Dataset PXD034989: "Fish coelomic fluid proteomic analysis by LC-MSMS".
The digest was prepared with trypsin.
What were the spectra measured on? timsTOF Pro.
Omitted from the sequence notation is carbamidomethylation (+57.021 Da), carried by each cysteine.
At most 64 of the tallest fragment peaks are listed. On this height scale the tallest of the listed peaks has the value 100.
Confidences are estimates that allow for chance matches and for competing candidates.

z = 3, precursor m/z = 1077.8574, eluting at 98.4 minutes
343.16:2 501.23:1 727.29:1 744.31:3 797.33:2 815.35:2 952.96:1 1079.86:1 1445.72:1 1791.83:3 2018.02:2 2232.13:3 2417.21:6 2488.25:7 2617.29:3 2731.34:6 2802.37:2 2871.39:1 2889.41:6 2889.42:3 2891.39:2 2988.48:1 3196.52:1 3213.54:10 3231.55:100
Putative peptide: AGDVSANEAGQTLLIAFNHLAAETDLMEMAK, probability 90%
Formula: C138H223N37O48S2
Matched intensity: 88%
Backbone bonds with an ion: 11 of 30
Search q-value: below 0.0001
Precursor neutral mass: 3230.550 Da
Order taken from the database: A1-D3, G10-Q11, T12-L13, A16-K31
Ions assigned: prec = 3231.55, y23 = 2488.25, y22 = 2417.21, y25 = 2731.34, b8 = 744.31, y16 = 1791.83, y20 = 2232.13, y27 = 2889.42, y24 = 2617.29, y26 = 2802.37, y18 = 2018.02, b9-H2O = 797.33, b4 = 343.16, b9 = 815.35, b8-NH3 = 727.29, y17 2+ = 952.96, y27-H2O = 2871.39, y28 = 2988.48, b6 = 501.23